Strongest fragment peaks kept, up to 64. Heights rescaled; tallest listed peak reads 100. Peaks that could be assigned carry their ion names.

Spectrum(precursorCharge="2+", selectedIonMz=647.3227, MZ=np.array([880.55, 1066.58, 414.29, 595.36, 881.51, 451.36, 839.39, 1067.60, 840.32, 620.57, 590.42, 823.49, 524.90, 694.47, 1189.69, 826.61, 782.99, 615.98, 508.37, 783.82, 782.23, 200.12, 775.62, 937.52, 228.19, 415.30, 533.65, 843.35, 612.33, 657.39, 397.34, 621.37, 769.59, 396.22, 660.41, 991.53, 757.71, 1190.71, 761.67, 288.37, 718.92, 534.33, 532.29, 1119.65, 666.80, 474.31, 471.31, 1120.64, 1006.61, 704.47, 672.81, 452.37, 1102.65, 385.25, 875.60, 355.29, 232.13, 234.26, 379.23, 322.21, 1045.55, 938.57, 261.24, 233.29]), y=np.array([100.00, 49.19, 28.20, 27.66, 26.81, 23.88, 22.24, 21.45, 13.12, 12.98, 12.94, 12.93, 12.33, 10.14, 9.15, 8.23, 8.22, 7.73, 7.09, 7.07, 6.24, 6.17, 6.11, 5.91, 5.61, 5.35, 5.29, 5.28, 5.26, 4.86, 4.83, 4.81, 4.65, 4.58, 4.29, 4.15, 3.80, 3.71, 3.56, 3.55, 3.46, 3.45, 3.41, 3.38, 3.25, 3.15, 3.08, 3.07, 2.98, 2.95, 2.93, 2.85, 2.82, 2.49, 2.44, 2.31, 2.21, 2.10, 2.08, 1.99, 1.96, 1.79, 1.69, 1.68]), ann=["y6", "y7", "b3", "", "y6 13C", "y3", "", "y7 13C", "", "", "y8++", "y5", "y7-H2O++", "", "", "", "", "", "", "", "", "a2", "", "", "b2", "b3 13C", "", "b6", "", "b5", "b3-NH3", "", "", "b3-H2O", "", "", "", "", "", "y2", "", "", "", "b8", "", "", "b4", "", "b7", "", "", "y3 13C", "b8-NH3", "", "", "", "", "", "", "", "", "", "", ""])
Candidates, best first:
1) NLE(cam)GWWYIR: 90%
Elemental formula: C62H84N16O15; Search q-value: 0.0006; Protein match: SH3 and PX domain-containing protein 2A (SH3PXD2A, Q5TCZ1); Position in protein: 299-307

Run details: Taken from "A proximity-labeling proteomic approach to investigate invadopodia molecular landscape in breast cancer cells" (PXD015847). The origin of the sample is Homo sapiens. Experimental condition: strain: MDA-MB-231; material: cells; extract: avidin pulldown of biotinylated proteins. Digestion was done with trypsin. The instrument used was LTQ Orbitrap Velos. MS2 resolution: low (0.5 m/z tolerance).